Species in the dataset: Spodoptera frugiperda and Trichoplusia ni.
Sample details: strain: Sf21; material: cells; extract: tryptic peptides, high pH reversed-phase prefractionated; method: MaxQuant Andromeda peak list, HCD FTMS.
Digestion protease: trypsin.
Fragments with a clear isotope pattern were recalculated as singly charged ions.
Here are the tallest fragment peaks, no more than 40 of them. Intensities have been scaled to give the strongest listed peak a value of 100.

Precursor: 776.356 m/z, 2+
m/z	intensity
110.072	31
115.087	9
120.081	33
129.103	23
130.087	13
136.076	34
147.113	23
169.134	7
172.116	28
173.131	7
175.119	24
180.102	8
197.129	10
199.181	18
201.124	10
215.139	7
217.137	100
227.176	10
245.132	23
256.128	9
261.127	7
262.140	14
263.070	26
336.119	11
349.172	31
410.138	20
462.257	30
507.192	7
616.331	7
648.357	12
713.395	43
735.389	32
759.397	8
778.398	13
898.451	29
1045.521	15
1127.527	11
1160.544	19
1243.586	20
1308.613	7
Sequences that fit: {"MIM[Oxidation]DFYSSVLSDK": "70%", "M[Oxidation]IMDFYSSVLSDK": "30%"}
Neutral mass: 1550.697 Da
Labelled peaks (best match): 147.113 (y1), 262.140 (y2), 349.172 (y3), 462.257 (y4), 648.357 (y6), 735.389 (y7), 898.451 (y8), 1045.521 (y9), 1160.544 (y10), 245.132 (b2), 507.192 (b4), 129.103 (y1-H2O), 130.087 (y1-NH3), 1243.586 (y11-CH4SO), 217.137 (a2), 173.131 (internal-LS-CO), 201.124 (internal-LS), 261.127 (internal-IM[Oxidation]), 263.070 (internal-M[Oxidation]D), 410.138 (internal-M[Oxidation]DF), 120.081 (imm. F), 136.076 (imm. Y)